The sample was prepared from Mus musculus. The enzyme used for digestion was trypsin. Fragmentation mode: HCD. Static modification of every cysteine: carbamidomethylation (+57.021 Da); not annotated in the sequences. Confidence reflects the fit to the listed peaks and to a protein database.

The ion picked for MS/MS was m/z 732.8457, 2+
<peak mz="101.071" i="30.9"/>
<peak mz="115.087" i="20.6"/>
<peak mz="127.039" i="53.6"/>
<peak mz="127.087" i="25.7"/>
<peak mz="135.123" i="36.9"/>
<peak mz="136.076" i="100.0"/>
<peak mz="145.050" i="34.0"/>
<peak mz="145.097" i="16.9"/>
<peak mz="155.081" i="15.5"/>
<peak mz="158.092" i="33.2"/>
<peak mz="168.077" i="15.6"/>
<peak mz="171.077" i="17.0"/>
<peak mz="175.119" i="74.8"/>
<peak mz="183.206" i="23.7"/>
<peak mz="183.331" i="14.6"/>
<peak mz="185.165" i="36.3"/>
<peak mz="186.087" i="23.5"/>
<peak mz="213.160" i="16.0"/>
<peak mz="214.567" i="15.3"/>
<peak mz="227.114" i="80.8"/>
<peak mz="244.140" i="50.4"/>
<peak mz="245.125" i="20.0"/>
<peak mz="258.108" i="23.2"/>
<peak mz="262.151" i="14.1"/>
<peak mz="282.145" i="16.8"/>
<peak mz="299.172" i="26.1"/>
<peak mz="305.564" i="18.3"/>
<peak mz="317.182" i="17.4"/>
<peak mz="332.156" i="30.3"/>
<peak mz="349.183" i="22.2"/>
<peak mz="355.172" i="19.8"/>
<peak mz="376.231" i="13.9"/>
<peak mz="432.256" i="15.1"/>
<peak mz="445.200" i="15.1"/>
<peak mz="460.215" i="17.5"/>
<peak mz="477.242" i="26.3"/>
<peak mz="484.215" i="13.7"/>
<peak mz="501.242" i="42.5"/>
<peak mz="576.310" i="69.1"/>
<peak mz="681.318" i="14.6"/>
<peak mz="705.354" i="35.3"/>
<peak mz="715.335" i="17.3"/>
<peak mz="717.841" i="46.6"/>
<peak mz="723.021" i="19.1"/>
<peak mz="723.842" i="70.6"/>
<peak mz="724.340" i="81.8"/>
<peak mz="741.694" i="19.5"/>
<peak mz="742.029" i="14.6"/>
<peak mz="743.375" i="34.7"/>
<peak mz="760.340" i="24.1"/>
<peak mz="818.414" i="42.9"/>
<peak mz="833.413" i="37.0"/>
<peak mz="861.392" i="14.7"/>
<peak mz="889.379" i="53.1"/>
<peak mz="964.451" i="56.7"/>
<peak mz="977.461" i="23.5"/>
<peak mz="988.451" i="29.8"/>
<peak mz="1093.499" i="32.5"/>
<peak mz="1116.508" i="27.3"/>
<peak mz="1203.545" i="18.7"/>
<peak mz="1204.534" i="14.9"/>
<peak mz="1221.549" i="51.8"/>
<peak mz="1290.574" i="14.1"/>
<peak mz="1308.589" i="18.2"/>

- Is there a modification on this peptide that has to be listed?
  No.

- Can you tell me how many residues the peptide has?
  The peptide is 12 residues long.

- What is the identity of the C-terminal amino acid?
  It is arginine (R).

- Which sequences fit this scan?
  SRQEMQEVQSSR
Confidence in the match: secure
Lower-ranked matches: -

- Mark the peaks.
  Imm-Q 101.071, y(1)-NH3 158.092, y(1) 175.119, b(2)-NH3 227.114, b(2) 244.140, y(2)-NH3 245.125, internal QE 258.108, y(2) 262.151, y(3)-NH3 332.156, y(3) 349.183, b(3)-NH3 355.172, b(7)^2 445.200, y(4)-NH3 460.215, y(4) 477.242, b(4)-NH3 484.215, b(4) 501.242, y(5) 576.310, y(6) 705.354, p-H2O^2 723.842, p-NH3^2 724.340, b(6) 760.340, y(7) 833.413, a(7) 861.392, b(7) 889.379, y(8) 964.451, b(8) 988.451, y(9) 1093.499, b(9) 1116.508, b(10) 1203.545, y(10)-NH3 1204.534, y(10) 1221.549, b(11) 1290.574

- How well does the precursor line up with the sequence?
  The theoretical m/z is 732.8466, which gives an error of -1.3 ppm.

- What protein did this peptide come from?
  Heterogeneous nuclear ribonucleoproteins A2/B1 (Hnrnpa2b1, O88569), residues 189 to 200.

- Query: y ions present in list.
  y1, y2, y3, y4, y5, y6, y7, y8, y9 and y10.